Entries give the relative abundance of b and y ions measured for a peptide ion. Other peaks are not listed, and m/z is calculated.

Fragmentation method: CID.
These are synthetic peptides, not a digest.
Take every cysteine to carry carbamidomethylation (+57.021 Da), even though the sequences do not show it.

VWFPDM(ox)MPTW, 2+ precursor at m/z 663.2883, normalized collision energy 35
893.353 (100) = y7;
433.223 (48) = b3;
923.379 (38) = b7;
286.155 (33) = b2;
403.198 (31) = y3;
792.339 (26) = b6;
534.238 (25) = y4;
1121.479 (21) = b9;
645.303 (17) = b5;
205.097 (7) = y1;
796.300 (5) = y6;
306.145 (4) = y2;
530.276 (3) = b4;
1040.422 (3) = y8;
681.273 (2) = y5;
1020.432 (2) = b8

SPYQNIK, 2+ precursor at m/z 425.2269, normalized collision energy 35
381.711 (100) = y6 2+;
665.362 (51) = y5;
333.184 (35) = y5 2+;
502.298 (17) = y4;
185.092 (12) = b2;
374.240 (10) = y3;
348.155 (6) = b3;
703.341 (5) = b6;
147.113 (4) = y1;
476.214 (3) = b4;
762.414 (3) = y6;
260.197 (2) = y2;
590.257 (1) = b5

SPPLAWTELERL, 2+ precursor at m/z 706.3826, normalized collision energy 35
640.835 (100) = b11 2+;
614.340 (64) = y10 2+;
662.867 (56) = y11 2+;
946.499 (47) = y7;
1227.673 (38) = y10;
760.420 (27) = y6;
1017.536 (22) = y8;
652.345 (21) = b6;
466.266 (20) = b5;
659.372 (16) = y5;
530.330 (11) = y4;
288.203 (9) = y2;
753.393 (9) = b7;
1124.562 (9) = b10;
395.229 (8) = b4;
882.436 (7) = b8;
995.520 (7) = b9;
417.246 (6) = y3;
1130.620 (6) = y9;
282.145 (5) = b3;
565.814 (4) = y9 2+;
473.753 (2) = y7 2+;
1280.663 (2) = b11

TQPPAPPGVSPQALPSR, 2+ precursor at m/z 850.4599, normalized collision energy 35
735.907 (100) = y15 2+;
1205.664 (7) = y12;
1341.716 (3) = b14;
359.204 (2) = y3;
1470.806 (2) = y15;
603.336 (1) = y12 2+

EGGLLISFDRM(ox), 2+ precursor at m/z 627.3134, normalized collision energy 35
671.282 (100) = y5;
784.366 (47) = y6;
583.345 (24) = b6;
584.250 (22) = y4;
897.450 (18) = y7;
470.261 (13) = b5;
437.181 (8) = y3;
562.792 (5) = y10 2+;
670.377 (5) = b7;
357.177 (4) = b4;
1088.573 (4) = b10;
322.154 (3) = y2;
505.771 (2) = y8 2+;
534.281 (2) = y9 2+;
817.445 (2) = b8;
244.093 (1) = b3;
932.472 (1) = b9

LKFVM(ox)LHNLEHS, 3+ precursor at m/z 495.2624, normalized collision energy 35
621.339 (100) = b10 2+;
685.848 (15) = y11 2+;
443.254 (14) = b7 2+;
548.266 (12) = y9 2+;
242.186 (10) = b2;
599.278 (8) = y5;
635.359 (7) = b5;
485.235 (6) = y4;
689.869 (6) = b11 2+;
243.109 (3) = y2;
389.255 (3) = b3;
736.337 (3) = y6;
885.502 (3) = b7;
368.672 (2) = y6 2+;
372.151 (2) = y3;
498.732 (2) = y8 2+;
425.214 (1) = y7 2+;
556.818 (1) = b9 2+;
849.421 (1) = y7;
996.457 (1) = y8